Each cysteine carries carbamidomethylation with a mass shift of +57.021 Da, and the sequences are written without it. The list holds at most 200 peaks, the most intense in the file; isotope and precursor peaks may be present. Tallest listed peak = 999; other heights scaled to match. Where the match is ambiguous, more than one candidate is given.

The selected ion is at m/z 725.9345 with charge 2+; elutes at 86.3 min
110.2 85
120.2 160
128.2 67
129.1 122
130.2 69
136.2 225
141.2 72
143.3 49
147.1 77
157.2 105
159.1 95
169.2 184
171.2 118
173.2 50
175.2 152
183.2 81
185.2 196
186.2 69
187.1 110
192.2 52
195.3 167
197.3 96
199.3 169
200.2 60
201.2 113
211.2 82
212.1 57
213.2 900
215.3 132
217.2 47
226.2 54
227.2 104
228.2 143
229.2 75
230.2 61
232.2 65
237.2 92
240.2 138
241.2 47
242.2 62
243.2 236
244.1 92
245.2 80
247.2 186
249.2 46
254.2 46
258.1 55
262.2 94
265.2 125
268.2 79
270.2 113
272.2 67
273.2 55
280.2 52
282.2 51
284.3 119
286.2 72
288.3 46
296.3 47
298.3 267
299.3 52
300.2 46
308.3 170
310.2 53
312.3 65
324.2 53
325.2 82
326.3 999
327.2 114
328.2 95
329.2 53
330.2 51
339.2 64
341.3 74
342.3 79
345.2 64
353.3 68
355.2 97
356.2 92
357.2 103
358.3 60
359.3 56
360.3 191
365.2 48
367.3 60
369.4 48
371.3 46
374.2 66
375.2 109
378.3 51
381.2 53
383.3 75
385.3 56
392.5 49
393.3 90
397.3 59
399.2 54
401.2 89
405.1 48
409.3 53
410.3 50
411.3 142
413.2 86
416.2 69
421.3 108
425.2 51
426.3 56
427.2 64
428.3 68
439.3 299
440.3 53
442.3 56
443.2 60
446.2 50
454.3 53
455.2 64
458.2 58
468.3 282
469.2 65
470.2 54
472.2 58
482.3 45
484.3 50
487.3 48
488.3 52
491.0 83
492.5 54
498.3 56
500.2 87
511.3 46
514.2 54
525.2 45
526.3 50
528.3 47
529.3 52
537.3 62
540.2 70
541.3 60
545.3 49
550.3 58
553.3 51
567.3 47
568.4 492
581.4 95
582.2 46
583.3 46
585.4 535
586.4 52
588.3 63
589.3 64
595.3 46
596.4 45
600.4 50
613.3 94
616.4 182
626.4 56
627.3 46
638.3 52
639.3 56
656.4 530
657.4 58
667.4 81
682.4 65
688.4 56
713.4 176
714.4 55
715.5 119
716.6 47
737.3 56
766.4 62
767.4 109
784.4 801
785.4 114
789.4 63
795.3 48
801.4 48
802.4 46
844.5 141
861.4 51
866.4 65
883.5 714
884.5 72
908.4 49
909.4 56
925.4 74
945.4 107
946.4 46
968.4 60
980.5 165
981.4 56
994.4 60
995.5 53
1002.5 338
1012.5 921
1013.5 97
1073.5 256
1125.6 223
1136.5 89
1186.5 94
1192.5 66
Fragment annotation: 128.2 -> a1; 157.2 -> y1-H2O; 175.2 -> y1; 185.2 -> a2; 213.2 -> b2; 262.2 -> y2; 298.3 -> a3; 308.3 -> b3-H2O; 326.3 -> b3; 357.2 -> y3-H2O; 375.2 -> y3; 411.3 -> a4; 421.3 -> b4-H2O; 439.3 -> b4; 440.3 -> b4 M+1; 488.3 -> y4; 550.3 -> b5-H2O; 567.3 -> y5-H2O; 568.4 -> b5; 585.4 -> y5; 586.4 -> y5 M+1; 656.4 -> y6; 657.4 -> y6 M+1; 667.4 -> b6; 784.4 -> y7; 785.4 -> y7 M+1; 883.5 -> y8; 884.5 -> y8 M+1; 1012.5 -> y9; 1013.5 -> y9 M+1; 1125.6 -> y10
Best candidate: (ac)-LGLIEVQAPILSR, leaning, 80%

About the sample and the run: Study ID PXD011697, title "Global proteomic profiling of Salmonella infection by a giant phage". Origin (species): Salmonella phage SPN3US. Recorded for this sample: material: cells; medium: M9CA medium with glucose. Proteolysis: trypsin. Measurements were performed with Orbitrap Fusion Lumos as the instrument. Expect fragment mass errors of up to 0.5 m/z.